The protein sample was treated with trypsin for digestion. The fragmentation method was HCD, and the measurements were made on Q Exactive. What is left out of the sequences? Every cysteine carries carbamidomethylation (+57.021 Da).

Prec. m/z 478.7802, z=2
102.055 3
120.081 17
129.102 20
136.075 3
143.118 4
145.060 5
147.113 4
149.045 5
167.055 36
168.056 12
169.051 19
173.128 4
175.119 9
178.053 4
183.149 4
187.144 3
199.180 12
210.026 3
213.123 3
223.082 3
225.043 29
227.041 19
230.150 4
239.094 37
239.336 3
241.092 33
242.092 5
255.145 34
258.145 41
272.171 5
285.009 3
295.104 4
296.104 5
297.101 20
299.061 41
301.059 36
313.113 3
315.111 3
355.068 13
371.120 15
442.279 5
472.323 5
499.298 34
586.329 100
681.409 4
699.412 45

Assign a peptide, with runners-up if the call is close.
SGLLSGGLPR
Reliability: almost certain

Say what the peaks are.
145.060  b2
175.119  y1
230.150  a3
255.145  y2-NH3
258.145  b3
272.171  y2
442.279  y4
499.298  y5
586.329  y6
681.409  y7-H2O
699.412  y7

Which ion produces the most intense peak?
m/z: 586.329 | Ion: y6 | Description: the last 6 residues (SGGLPR), charge 1+

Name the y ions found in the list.
y1, y2, y4, y5, y6 and y7.

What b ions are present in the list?
b2 and b3.

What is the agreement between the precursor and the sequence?
Theoretical m/z = 478.7798, thus error = +0.8 ppm.